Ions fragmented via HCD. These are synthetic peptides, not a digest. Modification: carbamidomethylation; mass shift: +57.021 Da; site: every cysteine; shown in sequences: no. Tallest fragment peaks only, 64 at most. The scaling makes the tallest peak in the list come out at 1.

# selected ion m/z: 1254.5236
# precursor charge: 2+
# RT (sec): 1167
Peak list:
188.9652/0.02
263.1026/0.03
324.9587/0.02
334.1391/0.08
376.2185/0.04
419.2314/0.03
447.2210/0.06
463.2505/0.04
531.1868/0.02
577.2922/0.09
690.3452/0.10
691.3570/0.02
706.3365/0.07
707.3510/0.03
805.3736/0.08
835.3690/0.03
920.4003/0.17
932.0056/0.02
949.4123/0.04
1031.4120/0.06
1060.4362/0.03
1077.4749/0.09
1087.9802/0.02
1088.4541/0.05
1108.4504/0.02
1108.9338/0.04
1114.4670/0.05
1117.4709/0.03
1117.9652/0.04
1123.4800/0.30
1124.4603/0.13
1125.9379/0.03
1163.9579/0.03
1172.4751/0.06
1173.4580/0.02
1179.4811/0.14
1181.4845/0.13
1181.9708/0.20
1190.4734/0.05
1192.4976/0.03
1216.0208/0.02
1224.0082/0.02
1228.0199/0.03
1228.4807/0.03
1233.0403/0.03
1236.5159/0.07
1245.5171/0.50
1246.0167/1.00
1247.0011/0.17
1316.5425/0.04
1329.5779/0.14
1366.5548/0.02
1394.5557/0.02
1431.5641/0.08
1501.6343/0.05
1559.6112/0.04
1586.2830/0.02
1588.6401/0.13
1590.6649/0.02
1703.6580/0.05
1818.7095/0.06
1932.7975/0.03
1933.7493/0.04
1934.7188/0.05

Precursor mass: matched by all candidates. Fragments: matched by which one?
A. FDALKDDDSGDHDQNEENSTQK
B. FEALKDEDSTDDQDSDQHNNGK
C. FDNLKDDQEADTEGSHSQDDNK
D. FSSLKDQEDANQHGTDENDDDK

A, FDALKDDDSGDHDQNEENSTQK. Matched b and y ions by option: 27 for A, 2 for B, 4 for C and 1 for D.

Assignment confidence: firm, 99%
Peak labels:
  376.2185 y3
  463.2505 y4
  577.2922 y5
  706.3365 y6
  835.3690 y7
  949.4123 y8
  1077.4749 y9
  1192.4976 y10
  1329.5779 y11
  1501.6343 y13
  1588.6401 y14
  1703.6580 y15
  1818.7095 y16
  1933.7493 y17
  1031.4120 y18 2+
  1123.4800 y20 2+
  263.1026 b2
  334.1391 b3
  447.2210 b4
  690.3452 b6
  805.3736 b7
  920.4003 b8
  1179.4811 b11
  1316.5425 b12
  1431.5641 b13
  1559.6112 b14
  1181.4845 b21 2+
  1060.4362 y9-NH3
  1114.4670 y20-H2O 2+
  1108.4504 b20-H2O 2+
  1108.9338 b20-NH3 2+
  1172.4751 b21-H2O 2+
  419.2314 a4
  1245.5171 parent-H2O 2+
  1246.0167 parent-NH3 2+